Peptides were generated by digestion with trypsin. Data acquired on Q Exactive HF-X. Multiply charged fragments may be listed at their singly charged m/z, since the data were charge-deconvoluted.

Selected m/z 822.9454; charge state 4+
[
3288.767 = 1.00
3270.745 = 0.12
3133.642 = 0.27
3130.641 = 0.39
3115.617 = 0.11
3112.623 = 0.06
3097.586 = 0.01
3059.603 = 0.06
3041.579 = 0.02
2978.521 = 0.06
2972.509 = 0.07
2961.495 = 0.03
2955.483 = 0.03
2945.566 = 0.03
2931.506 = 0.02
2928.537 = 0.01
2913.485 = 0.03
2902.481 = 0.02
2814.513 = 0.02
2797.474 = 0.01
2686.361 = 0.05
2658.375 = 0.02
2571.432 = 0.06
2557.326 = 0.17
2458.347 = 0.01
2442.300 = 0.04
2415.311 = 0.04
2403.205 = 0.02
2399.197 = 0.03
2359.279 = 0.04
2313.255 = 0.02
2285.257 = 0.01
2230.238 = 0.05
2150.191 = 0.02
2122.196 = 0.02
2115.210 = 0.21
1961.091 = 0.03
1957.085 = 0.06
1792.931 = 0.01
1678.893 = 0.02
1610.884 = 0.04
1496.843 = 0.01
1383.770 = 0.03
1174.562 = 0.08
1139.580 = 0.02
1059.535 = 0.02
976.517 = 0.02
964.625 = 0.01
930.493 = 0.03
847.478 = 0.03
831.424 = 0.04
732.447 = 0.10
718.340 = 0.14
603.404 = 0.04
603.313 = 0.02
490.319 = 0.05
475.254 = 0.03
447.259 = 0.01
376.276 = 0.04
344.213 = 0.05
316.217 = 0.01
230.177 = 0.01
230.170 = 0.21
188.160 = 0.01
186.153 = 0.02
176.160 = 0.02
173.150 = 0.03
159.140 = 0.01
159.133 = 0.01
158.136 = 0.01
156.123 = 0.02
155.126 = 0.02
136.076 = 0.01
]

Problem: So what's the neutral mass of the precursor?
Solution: Neutral mass: 3287.752 Da; formula: (m/z − 1.00728) × 4.

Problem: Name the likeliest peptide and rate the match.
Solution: [TMT6plex]-NMQDLVEDFK[TMT6plex]NK[TMT6plex]YEDEINK[TMT6plex] (confidence 0.99)

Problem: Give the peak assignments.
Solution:
  376.276 y1 +K[TMT6plex]
  490.319 y2 +N
  603.404 y3 +I
  732.447 y4 +E
  847.478 y5 +D
  976.517 y6 +E
  1139.580 y7 +Y
  1496.843 y8 +K[TMT6plex]
  1610.884 y9 +N
  2115.210 y11 +FK[TMT6plex]
  2230.238 y12 +D
  2359.279 y13 +E
  2458.347 y14 +V
  2571.432 y15 +L
  2814.513 y17 +QD
  2945.566 y18 +M
  344.213 b1 +[TMT6plex]-N
  475.254 b2 +M
  603.313 b3 +Q
  718.340 b4 +D
  831.424 b5 +L
  930.493 b6 +V
  1059.535 b7 +E
  1174.562 b8 +D
  1678.893 b10 +FK[TMT6plex]
  1792.931 b11 +N
  2150.191 b12 +K[TMT6plex]
  2313.255 b13 +Y
  2442.300 b14 +E
  2557.326 b15 +D
  2686.361 b16 +E
  2913.485 b18 +IN
  2797.474 y17-NH3
  2928.537 y18-NH3
  316.217 a1
  447.259 a2
  2122.196 a12
  2285.257 a13
  2658.375 a16
  3288.767 precursor
  136.076 Imm-Y
  230.170 intact tag